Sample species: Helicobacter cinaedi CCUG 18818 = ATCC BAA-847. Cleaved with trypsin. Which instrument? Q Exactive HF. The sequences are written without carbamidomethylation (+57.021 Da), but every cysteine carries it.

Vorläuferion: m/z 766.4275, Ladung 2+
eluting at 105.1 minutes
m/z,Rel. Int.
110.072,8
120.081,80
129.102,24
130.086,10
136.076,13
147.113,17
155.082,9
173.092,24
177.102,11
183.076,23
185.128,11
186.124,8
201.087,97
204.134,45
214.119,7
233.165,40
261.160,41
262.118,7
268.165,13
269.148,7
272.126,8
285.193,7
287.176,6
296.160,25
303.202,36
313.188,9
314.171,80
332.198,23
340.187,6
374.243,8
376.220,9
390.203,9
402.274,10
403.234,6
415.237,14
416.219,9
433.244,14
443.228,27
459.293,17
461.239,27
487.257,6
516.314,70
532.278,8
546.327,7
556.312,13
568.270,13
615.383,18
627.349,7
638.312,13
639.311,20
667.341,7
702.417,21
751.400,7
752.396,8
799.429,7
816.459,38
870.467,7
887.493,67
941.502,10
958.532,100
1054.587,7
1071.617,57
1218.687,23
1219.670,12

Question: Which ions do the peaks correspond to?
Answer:
F immonium 120.081
y1-18 129.102
y1-17 130.086
y1 147.113
a2 173.092
b2-18 183.076
int. AL 185.128
y2-18 186.124
b2 201.087
y2 204.134
int. VGG 214.119
int. LF-28 233.165
int. LF 261.160
y3-18 285.193
b3-18 296.160
y3 303.202
int. VGGV 313.188
b3 314.171
int. ALF 332.198
int. LFL 374.243
y4 402.274
int. FLAA 403.234
a4 433.244
b4-18 443.228
y5 459.293
b4 461.239
y6 516.314
b5-18 556.312
y7 615.383
b6-18 627.349
y8 702.417
y9-17 799.429
y9 816.459
y10-17 870.467
y10 887.493
y11-17 941.502
y11 958.532
y12-17 1054.587
y12 1071.617
y13 1218.687

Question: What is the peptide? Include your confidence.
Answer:
- EALFLAANSVGGVVGK, 99%

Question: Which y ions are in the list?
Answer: y1, y2, y3, y4, y5, y6, y7, y8, y9, y10, y11, y12 and y13.

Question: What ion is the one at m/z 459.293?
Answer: The signal at m/z 459.293 is annotated y5: the last 5 residues (GVVGK), charge 1+.

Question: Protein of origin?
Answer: L-lactate permease (lldP, A0AAI8QG37), residues 473 to 488.